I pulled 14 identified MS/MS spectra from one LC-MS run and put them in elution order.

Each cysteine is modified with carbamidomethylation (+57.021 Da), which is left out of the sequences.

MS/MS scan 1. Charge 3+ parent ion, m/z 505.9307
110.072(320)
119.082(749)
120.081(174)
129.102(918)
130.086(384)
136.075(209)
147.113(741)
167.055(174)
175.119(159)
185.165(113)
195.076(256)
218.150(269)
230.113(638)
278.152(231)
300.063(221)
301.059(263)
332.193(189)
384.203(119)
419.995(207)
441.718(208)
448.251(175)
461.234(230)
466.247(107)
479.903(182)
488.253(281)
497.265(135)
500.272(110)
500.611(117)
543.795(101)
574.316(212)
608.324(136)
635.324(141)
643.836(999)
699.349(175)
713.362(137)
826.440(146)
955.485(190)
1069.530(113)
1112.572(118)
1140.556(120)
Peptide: TQAEREQVIENAK, firm
Matched peaks:
110.072(320) (unknown)
119.082(749) (unknown)
120.081(174) (unknown)
129.102(918) (y1-H2O)
130.086(384) (y1-NH3)
136.075(209) (unknown)
147.113(741) (y1)
167.055(174) (unknown)
175.119(159) (unknown)
185.165(113) (unknown)
195.076(256) (unknown)
218.150(269) (y2)
230.113(638) (b2)
278.152(231) (unknown)
300.063(221) (unknown)
301.059(263) (unknown)
332.193(189) (y3)
384.203(119) (unknown)
419.995(207) (unknown)
441.718(208) (unknown)
448.251(175) (unknown)
461.234(230) (y4)
466.247(107) (unknown)
479.903(182) (unknown)
488.253(281) (unknown)
497.265(135) (unknown)
500.272(110) (unknown)
500.611(117) (unknown)
543.795(101) (y9 2+)
574.316(212) (y5)
608.324(136) (y10 2+)
635.324(141) (y11-NH3 2+)
643.836(999) (y11 2+)
699.349(175) (y12-NH3 2+)
713.362(137) (unknown)
826.440(146) (unknown)
955.485(190) (unknown)
1069.530(113) (unknown)
1112.572(118) (unknown)
1140.556(120) (unknown)

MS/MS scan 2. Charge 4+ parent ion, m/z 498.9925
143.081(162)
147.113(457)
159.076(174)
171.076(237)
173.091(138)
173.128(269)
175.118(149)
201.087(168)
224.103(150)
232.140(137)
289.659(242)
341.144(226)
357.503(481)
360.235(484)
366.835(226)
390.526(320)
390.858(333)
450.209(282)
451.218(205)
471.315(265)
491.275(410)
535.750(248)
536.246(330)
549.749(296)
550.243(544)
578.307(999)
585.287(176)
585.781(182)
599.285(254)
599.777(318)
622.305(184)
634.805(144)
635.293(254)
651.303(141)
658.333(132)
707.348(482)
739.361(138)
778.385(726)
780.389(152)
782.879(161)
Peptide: QSAAASHRCFVAESMGRK, firm
Matched peaks:
143.081(162) (AA internal)
147.113(457) (y1)
159.076(174) (SA internal)
171.076(237) (unknown)
173.091(138) (AE-CO internal)
173.128(269) (unknown)
175.118(149) (unknown)
201.087(168) (AE internal)
224.103(150) (unknown)
232.140(137) (unknown)
289.659(242) (y5 2+)
341.144(226) (b4-NH3)
357.503(481) (unknown)
360.235(484) (y3)
366.835(226) (unknown)
390.526(320) (unknown)
390.858(333) (unknown)
450.209(282) (unknown)
451.218(205) (unknown)
471.315(265) (unknown)
491.275(410) (y4)
535.750(248) (unknown)
536.246(330) (unknown)
549.749(296) (b10-H2O 2+)
550.243(544) (b10-NH3 2+)
578.307(999) (y5)
585.287(176) (unknown)
585.781(182) (unknown)
599.285(254) (b11-H2O 2+)
599.777(318) (b11-NH3 2+)
622.305(184) (y17 3+)
634.805(144) (b12-H2O 2+)
635.293(254) (b7-H2O)
651.303(141) (unknown)
658.333(132) (unknown)
707.348(482) (y6)
739.361(138) (y12 2+)
778.385(726) (y7)
780.389(152) (unknown)
782.879(161) (y13 2+)

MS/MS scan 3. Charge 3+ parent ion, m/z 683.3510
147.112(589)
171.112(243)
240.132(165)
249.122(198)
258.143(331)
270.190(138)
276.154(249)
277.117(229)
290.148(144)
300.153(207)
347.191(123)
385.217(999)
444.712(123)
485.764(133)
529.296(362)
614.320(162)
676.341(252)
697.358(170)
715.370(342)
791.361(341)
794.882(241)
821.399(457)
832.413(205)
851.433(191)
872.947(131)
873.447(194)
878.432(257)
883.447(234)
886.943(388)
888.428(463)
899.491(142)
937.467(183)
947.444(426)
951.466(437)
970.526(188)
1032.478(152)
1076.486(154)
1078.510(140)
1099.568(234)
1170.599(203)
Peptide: RLDSAATYAEAGRPELAEK, firm
Matched peaks:
147.112(589) (y1)
171.112(243) (unknown)
240.132(165) (unknown)
249.122(198) (unknown)
258.143(331) (y2-H2O)
270.190(138) (b2)
276.154(249) (y2)
277.117(229) (unknown)
290.148(144) (unknown)
300.153(207) (unknown)
347.191(123) (y3)
385.217(999) (b3)
444.712(123) (unknown)
485.764(133) (y9 2+)
529.296(362) (unknown)
614.320(162) (b6)
676.341(252) (unknown)
697.358(170) (b7-H2O)
715.370(342) (b7)
791.361(341) (unknown)
794.882(241) (b15 2+)
821.399(457) (unknown)
832.413(205) (y16 2+)
851.433(191) (b16 2+)
872.947(131) (unknown)
873.447(194) (unknown)
878.432(257) (b8)
883.447(234) (unknown)
886.943(388) (b17 2+)
888.428(463) (unknown)
899.491(142) (y8)
937.467(183) (y18-H2O 2+)
947.444(426) (unknown)
951.466(437) (b18 2+)
970.526(188) (y9)
1032.478(152) (unknown)
1076.486(154) (unknown)
1078.510(140) (b10)
1099.568(234) (y10)
1170.599(203) (y11)

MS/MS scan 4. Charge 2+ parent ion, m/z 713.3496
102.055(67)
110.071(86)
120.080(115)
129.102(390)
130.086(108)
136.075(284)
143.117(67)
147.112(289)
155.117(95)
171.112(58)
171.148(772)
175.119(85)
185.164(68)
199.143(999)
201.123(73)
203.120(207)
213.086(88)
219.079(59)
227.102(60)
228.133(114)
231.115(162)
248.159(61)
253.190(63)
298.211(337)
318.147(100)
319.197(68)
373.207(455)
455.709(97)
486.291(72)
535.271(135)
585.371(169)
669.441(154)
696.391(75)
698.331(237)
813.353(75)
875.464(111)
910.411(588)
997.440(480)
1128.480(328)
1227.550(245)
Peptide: VVVMSPDYSEATK, firm
Matched peaks:
102.055(67) (Imm-E)
110.071(86) (unknown)
120.080(115) (unknown)
129.102(390) (y1-H2O)
130.086(108) (y1-NH3)
136.075(284) (Imm-Y)
143.117(67) (unknown)
147.112(289) (y1)
155.117(95) (unknown)
171.112(58) (unknown)
171.148(772) (a2)
175.119(85) (unknown)
185.164(68) (unknown)
199.143(999) (b2)
201.123(73) (unknown)
203.120(207) (VM-CO internal)
213.086(88) (PD internal)
219.079(59) (MS internal)
227.102(60) (unknown)
228.133(114) (unknown)
231.115(162) (VM internal)
248.159(61) (y2)
253.190(63) (unknown)
298.211(337) (b3)
318.147(100) (VMS internal)
319.197(68) (y3)
373.207(455) (unknown)
455.709(97) (y8 2+)
486.291(72) (unknown)
535.271(135) (y5)
585.371(169) (unknown)
669.441(154) (unknown)
696.391(75) (unknown)
698.331(237) (y6)
813.353(75) (y7)
875.464(111) (unknown)
910.411(588) (y8)
997.440(480) (y9)
1128.480(328) (y10)
1227.550(245) (y11)

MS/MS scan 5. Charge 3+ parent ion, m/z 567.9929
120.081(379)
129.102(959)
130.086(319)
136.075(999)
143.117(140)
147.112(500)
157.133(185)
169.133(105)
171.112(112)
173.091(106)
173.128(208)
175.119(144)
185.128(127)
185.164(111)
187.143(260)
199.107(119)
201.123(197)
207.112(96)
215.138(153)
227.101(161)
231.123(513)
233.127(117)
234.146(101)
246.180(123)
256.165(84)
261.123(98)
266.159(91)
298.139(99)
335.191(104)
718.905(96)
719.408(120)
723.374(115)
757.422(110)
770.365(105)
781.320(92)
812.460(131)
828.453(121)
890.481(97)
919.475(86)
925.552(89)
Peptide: KHPEATIIHNLITSK, good
Matched peaks:
120.081(379) (unknown)
129.102(959) (y1-H2O)
130.086(319) (y1-NH3)
136.075(999) (unknown)
143.117(140) (unknown)
147.112(500) (y1)
157.133(185) (unknown)
169.133(105) (unknown)
171.112(112) (unknown)
173.091(106) (unknown)
173.128(208) (unknown)
175.119(144) (unknown)
185.128(127) (unknown)
185.164(111) (unknown)
187.143(260) (unknown)
199.107(119) (unknown)
201.123(197) (unknown)
207.112(96) (unknown)
215.138(153) (unknown)
227.101(161) (unknown)
231.123(513) (unknown)
233.127(117) (unknown)
234.146(101) (y2)
246.180(123) (unknown)
256.165(84) (unknown)
261.123(98) (unknown)
266.159(91) (b2)
298.139(99) (unknown)
335.191(104) (y3)
718.905(96) (y13 2+)
719.408(120) (y13 2+ M+1)
723.374(115) (unknown)
757.422(110) (unknown)
770.365(105) (unknown)
781.320(92) (unknown)
812.460(131) (y7)
828.453(121) (unknown)
890.481(97) (unknown)
919.475(86) (unknown)
925.552(89) (y8)

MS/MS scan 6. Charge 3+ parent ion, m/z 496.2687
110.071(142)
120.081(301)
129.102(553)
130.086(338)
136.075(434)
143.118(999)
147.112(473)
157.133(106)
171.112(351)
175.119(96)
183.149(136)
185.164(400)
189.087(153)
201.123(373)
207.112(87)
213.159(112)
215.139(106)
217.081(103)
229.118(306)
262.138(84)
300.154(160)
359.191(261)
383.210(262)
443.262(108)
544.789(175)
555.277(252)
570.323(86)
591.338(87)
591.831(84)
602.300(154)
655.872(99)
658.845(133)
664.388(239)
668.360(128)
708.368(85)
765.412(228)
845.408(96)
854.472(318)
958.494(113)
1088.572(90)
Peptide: AVLDAYPRIEPDK, firm
Matched peaks:
110.071(142) (unknown)
120.081(301) (unknown)
129.102(553) (y1-H2O)
130.086(338) (y1-NH3)
136.075(434) (Imm-Y)
143.118(999) (a2)
147.112(473) (y1)
157.133(106) (unknown)
171.112(351) (b2)
175.119(96) (unknown)
183.149(136) (unknown)
185.164(400) (VL-CO internal)
189.087(153) (unknown)
201.123(373) (LD-CO internal)
207.112(87) (unknown)
213.159(112) (VL internal)
215.139(106) (unknown)
217.081(103) (unknown)
229.118(306) (LD internal)
262.138(84) (y2)
300.154(160) (LDA internal)
359.191(261) (y3)
383.210(262) (unknown)
443.262(108) (unknown)
544.789(175) (y9 2+)
555.277(252) (unknown)
570.323(86) (unknown)
591.338(87) (unknown)
591.831(84) (unknown)
602.300(154) (y10 2+)
655.872(99) (unknown)
658.845(133) (y11 2+)
664.388(239) (unknown)
668.360(128) (unknown)
708.368(85) (PRIEPD internal)
765.412(228) (unknown)
845.408(96) (unknown)
854.472(318) (y7)
958.494(113) (unknown)
1088.572(90) (y9)

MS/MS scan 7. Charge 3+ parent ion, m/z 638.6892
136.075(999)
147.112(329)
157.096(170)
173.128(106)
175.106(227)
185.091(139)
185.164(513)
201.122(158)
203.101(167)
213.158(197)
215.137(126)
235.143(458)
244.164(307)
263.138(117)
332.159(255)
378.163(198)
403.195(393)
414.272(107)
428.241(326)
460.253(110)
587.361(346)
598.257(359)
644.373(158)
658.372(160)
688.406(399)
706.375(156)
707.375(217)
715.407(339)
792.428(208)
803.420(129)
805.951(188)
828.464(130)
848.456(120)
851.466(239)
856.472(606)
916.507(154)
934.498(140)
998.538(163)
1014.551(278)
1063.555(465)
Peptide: TTTTERILFYTGINRK, firm
Matched peaks:
136.075(999) (Imm-Y)
147.112(329) (y1)
157.096(170) (unknown)
173.128(106) (unknown)
175.106(227) (a2)
185.091(139) (b2-H2O)
185.164(513) (unknown)
201.122(158) (unknown)
203.101(167) (b2)
213.158(197) (unknown)
215.137(126) (unknown)
235.143(458) (unknown)
244.164(307) (unknown)
263.138(117) (unknown)
332.159(255) (unknown)
378.163(198) (unknown)
403.195(393) (unknown)
414.272(107) (unknown)
428.241(326) (unknown)
460.253(110) (unknown)
587.361(346) (y5)
598.257(359) (unknown)
644.373(158) (unknown)
658.372(160) (unknown)
688.406(399) (y6)
706.375(156) (unknown)
707.375(217) (unknown)
715.407(339) (unknown)
792.428(208) (unknown)
803.420(129) (b7)
805.951(188) (y13 2+)
828.464(130) (unknown)
848.456(120) (unknown)
851.466(239) (y7)
856.472(606) (y14 2+)
916.507(154) (b8)
934.498(140) (unknown)
998.538(163) (y8)
1014.551(278) (unknown)
1063.555(465) (unknown)

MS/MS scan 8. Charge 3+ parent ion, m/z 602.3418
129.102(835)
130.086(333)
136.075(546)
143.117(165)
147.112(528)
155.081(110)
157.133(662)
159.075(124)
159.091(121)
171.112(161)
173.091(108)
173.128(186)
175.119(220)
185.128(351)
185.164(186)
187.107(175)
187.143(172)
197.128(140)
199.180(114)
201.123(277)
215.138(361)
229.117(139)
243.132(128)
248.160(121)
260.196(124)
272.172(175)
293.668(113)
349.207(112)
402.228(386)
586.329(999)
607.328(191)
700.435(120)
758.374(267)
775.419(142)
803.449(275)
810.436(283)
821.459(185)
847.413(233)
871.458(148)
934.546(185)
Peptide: RHIAEITLLGDPGAVSR, good
Matched peaks:
129.102(835) (unknown)
130.086(333) (unknown)
136.075(546) (unknown)
143.117(165) (unknown)
147.112(528) (unknown)
155.081(110) (unknown)
157.133(662) (unknown)
159.075(124) (unknown)
159.091(121) (unknown)
171.112(161) (unknown)
173.091(108) (unknown)
173.128(186) (unknown)
175.119(220) (y1)
185.128(351) (unknown)
185.164(186) (unknown)
187.107(175) (unknown)
187.143(172) (unknown)
197.128(140) (unknown)
199.180(114) (unknown)
201.123(277) (unknown)
215.138(361) (unknown)
229.117(139) (unknown)
243.132(128) (unknown)
248.160(121) (unknown)
260.196(124) (unknown)
272.172(175) (unknown)
293.668(113) (y6 2+)
349.207(112) (unknown)
402.228(386) (b7-H2O 2+)
586.329(999) (y6)
607.328(191) (b5)
700.435(120) (unknown)
758.374(267) (y8)
775.419(142) (unknown)
803.449(275) (b7-H2O)
810.436(283) (unknown)
821.459(185) (b7)
847.413(233) (unknown)
871.458(148) (y9)
934.546(185) (b8)

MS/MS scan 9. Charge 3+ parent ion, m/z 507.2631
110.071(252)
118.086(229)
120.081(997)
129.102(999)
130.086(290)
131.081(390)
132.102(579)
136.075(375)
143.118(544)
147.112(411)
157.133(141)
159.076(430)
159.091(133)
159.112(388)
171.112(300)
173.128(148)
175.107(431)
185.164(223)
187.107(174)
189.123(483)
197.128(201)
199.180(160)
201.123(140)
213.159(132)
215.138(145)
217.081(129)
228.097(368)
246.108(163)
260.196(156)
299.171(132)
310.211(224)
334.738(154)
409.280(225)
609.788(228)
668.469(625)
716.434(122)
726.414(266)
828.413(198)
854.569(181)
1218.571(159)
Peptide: KRLEEGDFGGELGL, good
Matched peaks:
110.071(252) (unknown)
118.086(229) (unknown)
120.081(997) (Imm-F)
129.102(999) (unknown)
130.086(290) (unknown)
131.081(390) (unknown)
132.102(579) (y1)
136.075(375) (unknown)
143.118(544) (unknown)
147.112(411) (unknown)
157.133(141) (unknown)
159.076(430) (unknown)
159.091(133) (unknown)
159.112(388) (unknown)
171.112(300) (y2-H2O)
173.128(148) (unknown)
175.107(431) (unknown)
185.164(223) (unknown)
187.107(174) (unknown)
189.123(483) (y2)
197.128(201) (unknown)
199.180(160) (unknown)
201.123(140) (unknown)
213.159(132) (unknown)
215.138(145) (unknown)
217.081(129) (unknown)
228.097(368) (unknown)
246.108(163) (unknown)
260.196(156) (unknown)
299.171(132) (unknown)
310.211(224) (unknown)
334.738(154) (unknown)
409.280(225) (unknown)
609.788(228) (b11 2+)
668.469(625) (unknown)
716.434(122) (unknown)
726.414(266) (unknown)
828.413(198) (b7)
854.569(181) (unknown)
1218.571(159) (b11)

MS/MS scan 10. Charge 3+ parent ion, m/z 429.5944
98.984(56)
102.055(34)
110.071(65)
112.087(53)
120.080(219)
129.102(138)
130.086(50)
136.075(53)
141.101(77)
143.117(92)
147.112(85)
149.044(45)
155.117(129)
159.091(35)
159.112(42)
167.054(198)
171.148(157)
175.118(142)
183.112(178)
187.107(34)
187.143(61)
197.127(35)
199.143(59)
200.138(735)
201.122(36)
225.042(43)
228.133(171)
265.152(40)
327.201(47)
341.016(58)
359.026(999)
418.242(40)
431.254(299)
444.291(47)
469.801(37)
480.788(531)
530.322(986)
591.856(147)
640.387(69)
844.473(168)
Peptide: NIVVGFGRIVGR, good
Matched peaks:
98.984(56) (unknown)
102.055(34) (unknown)
110.071(65) (unknown)
112.087(53) (Imm-R-NH3)
120.080(219) (Imm-F)
129.102(138) (unknown)
130.086(50) (unknown)
136.075(53) (unknown)
141.101(77) (unknown)
143.117(92) (unknown)
147.112(85) (unknown)
149.044(45) (unknown)
155.117(129) (unknown)
159.091(35) (unknown)
159.112(42) (unknown)
167.054(198) (unknown)
171.148(157) (VV-CO internal)
175.118(142) (y1)
183.112(178) (unknown)
187.107(34) (unknown)
187.143(61) (unknown)
197.127(35) (unknown)
199.143(59) (VV internal)
200.138(735) (a2)
201.122(36) (unknown)
225.042(43) (unknown)
228.133(171) (b2)
265.152(40) (unknown)
327.201(47) (b3)
341.016(58) (unknown)
359.026(999) (unknown)
418.242(40) (unknown)
431.254(299) (y8 2+)
444.291(47) (y4)
469.801(37) (unknown)
480.788(531) (y9 2+)
530.322(986) (y10 2+)
591.856(147) (unknown)
640.387(69) (y6-NH3)
844.473(168) (y8-NH3)

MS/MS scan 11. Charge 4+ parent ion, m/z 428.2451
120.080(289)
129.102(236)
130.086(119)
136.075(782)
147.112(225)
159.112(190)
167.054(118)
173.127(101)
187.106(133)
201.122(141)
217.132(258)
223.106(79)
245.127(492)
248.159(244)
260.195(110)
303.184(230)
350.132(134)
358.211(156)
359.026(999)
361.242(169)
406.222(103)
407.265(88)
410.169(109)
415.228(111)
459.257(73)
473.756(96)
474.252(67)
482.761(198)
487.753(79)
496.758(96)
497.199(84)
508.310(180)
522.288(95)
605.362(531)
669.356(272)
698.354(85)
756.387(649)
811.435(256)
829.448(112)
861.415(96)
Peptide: KREGASLSYLPFITK, firm
Matched peaks:
120.080(289) (Imm-F)
129.102(236) (y1-H2O)
130.086(119) (y1-NH3)
136.075(782) (Imm-Y)
147.112(225) (y1)
159.112(190) (unknown)
167.054(118) (unknown)
173.127(101) (SL-CO internal)
187.106(133) (unknown)
201.122(141) (SL internal)
217.132(258) (PF-CO internal)
223.106(79) (unknown)
245.127(492) (PF internal)
248.159(244) (y2)
260.195(110) (unknown)
303.184(230) (y5 2+)
350.132(134) (unknown)
358.211(156) (LPF internal)
359.026(999) (unknown)
361.242(169) (y3)
406.222(103) (b8-H2O 2+)
407.265(88) (unknown)
410.169(109) (unknown)
415.228(111) (b8 2+)
459.257(73) (PFIT internal)
473.756(96) (unknown)
474.252(67) (unknown)
482.761(198) (unknown)
487.753(79) (b9-H2O 2+)
496.758(96) (b9 2+)
497.199(84) (unknown)
508.310(180) (y4)
522.288(95) (unknown)
605.362(531) (y5)
669.356(272) (unknown)
698.354(85) (unknown)
756.387(649) (unknown)
811.435(256) (b8-H2O)
829.448(112) (b8)
861.415(96) (unknown)

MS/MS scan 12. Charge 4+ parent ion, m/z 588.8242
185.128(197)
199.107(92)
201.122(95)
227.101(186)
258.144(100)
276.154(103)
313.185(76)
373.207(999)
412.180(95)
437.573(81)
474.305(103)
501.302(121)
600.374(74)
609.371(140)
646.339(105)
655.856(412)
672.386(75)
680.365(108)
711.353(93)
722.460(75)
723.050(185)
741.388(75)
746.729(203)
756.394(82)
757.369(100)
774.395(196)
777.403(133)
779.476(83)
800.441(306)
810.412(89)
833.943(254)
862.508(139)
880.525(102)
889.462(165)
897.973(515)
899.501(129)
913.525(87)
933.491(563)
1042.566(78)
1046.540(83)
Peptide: LMRGLTQLEPGEQWLVKPEK, good
Matched peaks:
185.128(197) (unknown)
199.107(92) (unknown)
201.122(95) (unknown)
227.101(186) (unknown)
258.144(100) (y2-H2O)
276.154(103) (y2)
313.185(76) (unknown)
373.207(999) (y3)
412.180(95) (PGEQ internal)
437.573(81) (y11 3+)
474.305(103) (unknown)
501.302(121) (y4)
600.374(74) (y5)
609.371(140) (unknown)
646.339(105) (unknown)
655.856(412) (y11 2+)
672.386(75) (b6)
680.365(108) (unknown)
711.353(93) (unknown)
722.460(75) (unknown)
723.050(185) (unknown)
741.388(75) (unknown)
746.729(203) (unknown)
756.394(82) (unknown)
757.369(100) (unknown)
774.395(196) (unknown)
777.403(133) (unknown)
779.476(83) (unknown)
800.441(306) (b7)
810.412(89) (unknown)
833.943(254) (unknown)
862.508(139) (unknown)
880.525(102) (unknown)
889.462(165) (unknown)
897.973(515) (unknown)
899.501(129) (unknown)
913.525(87) (b8)
933.491(563) (unknown)
1042.566(78) (b9)
1046.540(83) (unknown)

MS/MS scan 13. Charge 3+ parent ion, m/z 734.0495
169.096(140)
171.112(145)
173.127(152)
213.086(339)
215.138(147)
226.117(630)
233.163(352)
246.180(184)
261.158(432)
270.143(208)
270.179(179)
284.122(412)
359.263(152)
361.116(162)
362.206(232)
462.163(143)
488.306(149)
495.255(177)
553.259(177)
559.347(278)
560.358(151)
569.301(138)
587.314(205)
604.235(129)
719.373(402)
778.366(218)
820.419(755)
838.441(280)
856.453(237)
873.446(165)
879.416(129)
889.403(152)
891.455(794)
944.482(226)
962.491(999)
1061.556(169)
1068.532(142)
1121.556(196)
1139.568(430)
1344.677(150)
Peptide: IFTPQPATPDAVAATCAEIVK, firm
Matched peaks:
169.096(140) (PA internal)
171.112(145) (AV internal)
173.127(152) (unknown)
213.086(339) (PD internal)
215.138(147) (unknown)
226.117(630) (PQ internal)
233.163(352) (a2)
246.180(184) (y2)
261.158(432) (b2)
270.143(208) (PAT internal)
270.179(179) (unknown)
284.122(412) (PDA internal)
359.263(152) (y3)
361.116(162) (CAE internal)
362.206(232) (b3)
462.163(143) (TCAE internal)
488.306(149) (y4)
495.255(177) (PQPAT internal)
553.259(177) (PATPDA internal)
559.347(278) (y5)
560.358(151) (unknown)
569.301(138) (b5-H2O)
587.314(205) (b5)
604.235(129) (unknown)
719.373(402) (y6)
778.366(218) (unknown)
820.419(755) (y7)
838.441(280) (b8-H2O)
856.453(237) (b8)
873.446(165) (y8-H2O)
879.416(129) (unknown)
889.403(152) (unknown)
891.455(794) (y8)
944.482(226) (y9-H2O)
962.491(999) (y9)
1061.556(169) (y10)
1068.532(142) (b10)
1121.556(196) (b11-H2O)
1139.568(430) (b11)
1344.677(150) (y13)

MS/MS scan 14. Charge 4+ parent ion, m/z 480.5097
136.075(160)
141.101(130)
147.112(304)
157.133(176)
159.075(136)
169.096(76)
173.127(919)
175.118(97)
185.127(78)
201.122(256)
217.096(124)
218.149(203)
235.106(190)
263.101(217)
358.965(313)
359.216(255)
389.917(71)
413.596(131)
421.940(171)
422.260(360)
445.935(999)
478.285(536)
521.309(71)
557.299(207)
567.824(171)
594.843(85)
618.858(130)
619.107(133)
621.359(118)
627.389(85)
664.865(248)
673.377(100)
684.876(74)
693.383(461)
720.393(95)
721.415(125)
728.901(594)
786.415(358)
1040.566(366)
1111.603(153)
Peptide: SLFDAGSAERVIAARMPK, good
Matched peaks:
136.075(160) (unknown)
141.101(130) (unknown)
147.112(304) (y1)
157.133(176) (unknown)
159.075(136) (unknown)
169.096(76) (unknown)
173.127(919) (a2)
175.118(97) (unknown)
185.127(78) (unknown)
201.122(256) (b2)
217.096(124) (unknown)
218.149(203) (unknown)
235.106(190) (unknown)
263.101(217) (unknown)
358.965(313) (unknown)
359.216(255) (unknown)
389.917(71) (unknown)
413.596(131) (unknown)
421.940(171) (unknown)
422.260(360) (unknown)
445.935(999) (unknown)
478.285(536) (unknown)
521.309(71) (unknown)
557.299(207) (unknown)
567.824(171) (unknown)
594.843(85) (unknown)
618.858(130) (unknown)
619.107(133) (unknown)
621.359(118) (y11 2+)
627.389(85) (unknown)
664.865(248) (unknown)
673.377(100) (y6)
684.876(74) (y13-NH3 2+)
693.383(461) (y13 2+)
720.393(95) (y14-NH3 2+)
721.415(125) (unknown)
728.901(594) (y14 2+)
786.415(358) (y15 2+)
1040.566(366) (unknown)
1111.603(153) (unknown)

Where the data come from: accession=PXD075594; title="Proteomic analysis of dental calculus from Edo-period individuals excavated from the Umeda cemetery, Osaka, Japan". Sample conditions: organism: Homo sapiens; material: dental calculus (archaeological). The proteins were cleaved with trypsin. Fragmentation by HCD; spectra measured on Q Exactive Plus.